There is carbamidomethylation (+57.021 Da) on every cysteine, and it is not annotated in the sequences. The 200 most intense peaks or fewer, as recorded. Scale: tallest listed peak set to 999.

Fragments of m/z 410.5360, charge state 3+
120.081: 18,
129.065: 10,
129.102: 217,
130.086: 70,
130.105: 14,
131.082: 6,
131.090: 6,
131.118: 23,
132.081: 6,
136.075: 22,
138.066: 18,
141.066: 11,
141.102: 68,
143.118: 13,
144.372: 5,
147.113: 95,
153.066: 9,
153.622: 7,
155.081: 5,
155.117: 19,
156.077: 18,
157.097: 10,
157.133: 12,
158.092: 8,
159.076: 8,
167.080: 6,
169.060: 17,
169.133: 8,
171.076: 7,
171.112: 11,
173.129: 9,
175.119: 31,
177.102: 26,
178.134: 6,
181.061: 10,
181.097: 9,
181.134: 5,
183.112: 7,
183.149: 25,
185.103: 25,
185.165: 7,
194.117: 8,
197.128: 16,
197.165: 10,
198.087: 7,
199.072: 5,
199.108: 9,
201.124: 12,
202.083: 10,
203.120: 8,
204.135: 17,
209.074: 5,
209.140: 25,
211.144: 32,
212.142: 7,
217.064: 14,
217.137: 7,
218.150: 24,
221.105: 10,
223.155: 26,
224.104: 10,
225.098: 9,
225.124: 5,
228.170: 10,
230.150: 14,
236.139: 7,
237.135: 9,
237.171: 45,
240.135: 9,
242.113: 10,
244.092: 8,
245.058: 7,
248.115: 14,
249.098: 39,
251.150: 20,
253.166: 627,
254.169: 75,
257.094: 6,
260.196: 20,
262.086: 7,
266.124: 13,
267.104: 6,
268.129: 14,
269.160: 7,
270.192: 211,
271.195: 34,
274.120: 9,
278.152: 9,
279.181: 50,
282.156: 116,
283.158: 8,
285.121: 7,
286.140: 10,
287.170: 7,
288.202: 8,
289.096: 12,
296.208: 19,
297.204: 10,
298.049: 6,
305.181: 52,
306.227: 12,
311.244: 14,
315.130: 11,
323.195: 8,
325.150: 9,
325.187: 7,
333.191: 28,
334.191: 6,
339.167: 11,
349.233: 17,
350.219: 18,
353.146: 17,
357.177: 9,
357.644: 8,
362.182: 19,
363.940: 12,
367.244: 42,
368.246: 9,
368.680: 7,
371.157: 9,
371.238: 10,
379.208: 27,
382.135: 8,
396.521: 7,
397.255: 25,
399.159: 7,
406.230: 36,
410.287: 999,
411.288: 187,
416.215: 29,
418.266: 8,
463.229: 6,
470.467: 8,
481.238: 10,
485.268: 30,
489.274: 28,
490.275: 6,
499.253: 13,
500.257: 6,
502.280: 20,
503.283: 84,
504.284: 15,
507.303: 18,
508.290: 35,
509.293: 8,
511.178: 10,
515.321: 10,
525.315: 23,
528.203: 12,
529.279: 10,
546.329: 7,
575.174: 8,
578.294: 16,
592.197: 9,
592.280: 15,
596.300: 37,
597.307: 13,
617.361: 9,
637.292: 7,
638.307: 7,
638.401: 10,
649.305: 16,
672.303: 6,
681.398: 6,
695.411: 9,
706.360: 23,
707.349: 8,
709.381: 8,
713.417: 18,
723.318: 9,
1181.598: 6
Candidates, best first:
* M(+15.99)NSNEIQHIK | strong, 90%
Molecular formula: C50H84N16O18S; Share of listed intensity explained: 12%; Cleavages seen: 6 of 9; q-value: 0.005; Residues the ladder does not order: M1-N2, S3-E5
Fragment matches:
  129.10 y1-H2O
  147.11 y1
  130.09 y1-NH3
  508.29 y4-NH3
  397.26 y3
  525.32 y4
  260.20 y2
  507.30 y4-H2O
  130.11 y1-H2O+i
  528.20 b5-CH4SO
  638.40 y5
  592.20 b5
  509.29 y4-NH3+i
  575.17 b5-NH3
  262.09 b2
  198.09 b2-CH4SO
  285.12 b3-CH4SO
  245.06 b2-NH3
  399.16 b4-CH4SO
  131.09 y1-NH3+i

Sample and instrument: Experimental condition: organism: Clostridium kluyveri-dominated enrichment culture; material: cell pellet; medium: mineral medium. The proteins had been digested by trypsin. Instrument: Q Exactive; fragmentation: HCD.